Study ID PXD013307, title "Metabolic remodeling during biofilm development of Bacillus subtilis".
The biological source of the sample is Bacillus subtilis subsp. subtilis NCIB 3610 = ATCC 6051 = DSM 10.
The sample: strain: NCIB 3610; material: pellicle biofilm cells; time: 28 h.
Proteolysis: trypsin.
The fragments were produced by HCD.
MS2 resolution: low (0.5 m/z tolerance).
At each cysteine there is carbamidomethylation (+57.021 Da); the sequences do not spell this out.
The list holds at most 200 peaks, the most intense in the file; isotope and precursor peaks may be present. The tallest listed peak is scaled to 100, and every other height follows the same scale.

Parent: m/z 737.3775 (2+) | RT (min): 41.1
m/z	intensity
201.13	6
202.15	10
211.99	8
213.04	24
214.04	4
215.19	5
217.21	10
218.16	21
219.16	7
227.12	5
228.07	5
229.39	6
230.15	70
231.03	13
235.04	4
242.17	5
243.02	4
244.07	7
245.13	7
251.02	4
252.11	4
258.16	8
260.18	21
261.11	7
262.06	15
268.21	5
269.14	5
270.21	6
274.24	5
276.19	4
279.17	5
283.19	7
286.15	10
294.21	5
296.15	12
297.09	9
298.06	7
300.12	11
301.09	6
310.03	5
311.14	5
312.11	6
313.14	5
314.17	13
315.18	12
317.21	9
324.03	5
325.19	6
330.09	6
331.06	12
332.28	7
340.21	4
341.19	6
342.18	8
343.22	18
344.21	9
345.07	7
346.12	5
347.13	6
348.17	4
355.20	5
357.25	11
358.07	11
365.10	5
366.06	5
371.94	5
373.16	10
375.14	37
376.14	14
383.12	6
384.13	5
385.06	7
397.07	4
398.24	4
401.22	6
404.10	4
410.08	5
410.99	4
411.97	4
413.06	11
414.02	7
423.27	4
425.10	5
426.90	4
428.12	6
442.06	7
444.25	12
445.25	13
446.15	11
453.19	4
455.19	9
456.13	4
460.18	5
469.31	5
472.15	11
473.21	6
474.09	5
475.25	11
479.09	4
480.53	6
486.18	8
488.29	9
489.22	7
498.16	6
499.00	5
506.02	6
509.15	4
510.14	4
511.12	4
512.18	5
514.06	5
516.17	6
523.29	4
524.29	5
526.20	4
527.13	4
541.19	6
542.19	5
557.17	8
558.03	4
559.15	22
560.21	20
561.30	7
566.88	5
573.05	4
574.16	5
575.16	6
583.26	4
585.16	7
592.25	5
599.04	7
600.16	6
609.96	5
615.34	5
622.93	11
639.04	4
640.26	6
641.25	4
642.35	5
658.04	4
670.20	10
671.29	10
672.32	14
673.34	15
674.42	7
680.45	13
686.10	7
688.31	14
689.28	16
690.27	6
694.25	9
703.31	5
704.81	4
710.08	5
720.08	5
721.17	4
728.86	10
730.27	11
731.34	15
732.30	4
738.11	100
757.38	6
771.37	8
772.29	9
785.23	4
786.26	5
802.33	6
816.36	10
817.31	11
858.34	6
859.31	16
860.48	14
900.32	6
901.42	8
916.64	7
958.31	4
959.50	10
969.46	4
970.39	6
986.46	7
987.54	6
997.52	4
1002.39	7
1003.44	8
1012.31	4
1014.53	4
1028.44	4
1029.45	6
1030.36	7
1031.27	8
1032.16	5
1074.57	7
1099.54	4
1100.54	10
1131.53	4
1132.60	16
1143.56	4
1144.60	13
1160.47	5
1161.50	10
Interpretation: NDTDQEVIAIDIK (99%)
PTMs: none
Chemical formula: C62H104N16O25
Mass error: +3.1 ppm
Cleavages seen: 10 of 12
From protein: H2HPP isomerase (bacB, P39639)
Observed mass: 1472.740 Da
Order not shown by the fragments: N1-D2, I12-K13
Annotation: b(2) 230.15, y(3) 375.14, b(2)-NH3 213.04, y(5) 559.15, y(2) 260.18, y(6) 672.32, b(3) 331.06, y(4) 488.29, b(2)-H2O 211.99, b(5)-NH3 557.17, y(7) 771.37, b(9) 986.46, b(4)-H2O 428.12, b(7) 802.33, b(9) M+1 987.54, b(5) 574.16, y(10) 1143.56, y(9) 1028.44, b(7)-NH3 785.23, b(10) 1099.54